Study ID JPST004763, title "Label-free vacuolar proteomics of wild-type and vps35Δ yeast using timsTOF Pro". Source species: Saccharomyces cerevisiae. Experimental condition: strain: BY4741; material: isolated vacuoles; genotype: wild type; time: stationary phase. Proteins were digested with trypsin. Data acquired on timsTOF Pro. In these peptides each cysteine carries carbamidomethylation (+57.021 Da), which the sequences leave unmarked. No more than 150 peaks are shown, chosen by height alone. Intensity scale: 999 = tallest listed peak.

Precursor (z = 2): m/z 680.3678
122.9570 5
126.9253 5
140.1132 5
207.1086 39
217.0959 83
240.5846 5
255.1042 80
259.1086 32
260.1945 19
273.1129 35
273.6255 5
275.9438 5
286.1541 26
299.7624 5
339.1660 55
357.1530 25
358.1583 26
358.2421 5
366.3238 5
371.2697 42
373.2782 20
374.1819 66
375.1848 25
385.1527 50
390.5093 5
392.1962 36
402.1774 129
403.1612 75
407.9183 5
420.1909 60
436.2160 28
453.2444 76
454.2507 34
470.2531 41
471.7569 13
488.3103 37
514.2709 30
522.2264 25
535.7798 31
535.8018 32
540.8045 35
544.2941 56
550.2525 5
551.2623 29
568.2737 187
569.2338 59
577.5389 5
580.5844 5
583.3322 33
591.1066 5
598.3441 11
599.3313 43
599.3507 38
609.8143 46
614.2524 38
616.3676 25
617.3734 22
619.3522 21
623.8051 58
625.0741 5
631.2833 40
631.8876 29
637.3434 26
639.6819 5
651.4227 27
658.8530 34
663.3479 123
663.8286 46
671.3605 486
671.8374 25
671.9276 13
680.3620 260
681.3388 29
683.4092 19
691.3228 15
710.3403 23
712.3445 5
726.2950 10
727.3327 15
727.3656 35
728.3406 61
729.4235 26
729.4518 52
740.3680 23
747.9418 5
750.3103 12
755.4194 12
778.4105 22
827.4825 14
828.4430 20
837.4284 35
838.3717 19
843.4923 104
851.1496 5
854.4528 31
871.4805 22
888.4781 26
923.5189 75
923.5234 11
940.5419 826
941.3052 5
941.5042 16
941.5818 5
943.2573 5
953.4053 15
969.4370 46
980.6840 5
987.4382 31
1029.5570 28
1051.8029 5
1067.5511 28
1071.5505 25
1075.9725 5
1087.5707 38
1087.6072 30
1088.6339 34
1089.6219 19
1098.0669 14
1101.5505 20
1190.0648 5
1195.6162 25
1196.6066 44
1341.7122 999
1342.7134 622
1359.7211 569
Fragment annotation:
260.1945: y2
373.2782: y3
488.3103: y4
616.3676: y5
729.4518: y6
843.4923: y7
940.5419: y8
1087.6072: y9
420.1909: b4
631.2833: b6
987.4382: b9
598.3441: y5-H2O
599.3313: y5-NH3
923.5189: y8-NH3
535.8018: y9-NH3++
255.1042: b3-H2O
402.1774: b4-H2O
403.1612: b4-NH3
614.2524: b6-NH3
727.3327: b7-NH3
969.4370: b9-H2O
1195.6162: b11-H2O
1196.6066: b11-NH3
671.3605: parent-H2O++
680.3620: parent++
1359.7211: parent
453.2444: internal-PNLQ
568.2737: internal-PNLQD
454.2507: internal-PNLQ 13C
Matches:
1) QGSFPNLQDLLK	almost certain
Molecular formula: C61H98N16O19 | Mass error: +1.2 ppm | Intensity explained: 47% | Bond coverage: 8 of 11 | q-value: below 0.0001 | Residues the ladder does not order: Q1-S3, L11-K12